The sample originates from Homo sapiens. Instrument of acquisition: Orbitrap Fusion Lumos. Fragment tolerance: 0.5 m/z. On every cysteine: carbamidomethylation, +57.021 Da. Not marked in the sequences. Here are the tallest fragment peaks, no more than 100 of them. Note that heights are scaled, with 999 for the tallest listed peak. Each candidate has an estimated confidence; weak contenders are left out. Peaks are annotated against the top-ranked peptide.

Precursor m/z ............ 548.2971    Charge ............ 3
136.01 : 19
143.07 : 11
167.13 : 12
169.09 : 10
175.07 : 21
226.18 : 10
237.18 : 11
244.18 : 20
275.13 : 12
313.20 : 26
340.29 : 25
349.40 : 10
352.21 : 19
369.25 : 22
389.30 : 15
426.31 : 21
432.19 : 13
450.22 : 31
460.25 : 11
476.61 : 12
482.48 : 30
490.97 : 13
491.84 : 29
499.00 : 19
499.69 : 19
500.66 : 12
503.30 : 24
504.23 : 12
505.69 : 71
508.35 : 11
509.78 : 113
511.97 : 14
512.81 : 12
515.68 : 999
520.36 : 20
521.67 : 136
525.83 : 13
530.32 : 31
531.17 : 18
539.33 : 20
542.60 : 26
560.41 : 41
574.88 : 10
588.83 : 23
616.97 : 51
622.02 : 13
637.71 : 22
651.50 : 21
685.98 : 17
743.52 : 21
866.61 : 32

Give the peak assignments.
precursor-98^3	515.68
y(11)^2	616.97
y(10)^2	560.41
y(8)	866.61
y(4)	482.48
precursor-18^3	542.60
b(3)-98	313.20
b(6)-98^2	340.29
b(11)-98^2	588.83
y(3)	369.25
y(1)	175.07
y(12)-98^2	651.50
b(4)-98	426.31
b(2)	244.18

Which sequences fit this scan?
RSS(ph)LPRPSSILPPR (85%); alternatively RS(ph)SLPRPSSILPPR (15%)
Localization is not certain.

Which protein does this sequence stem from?
Microtubule-associated protein 2 (MAP2, P11137), residues 1538 to 1551.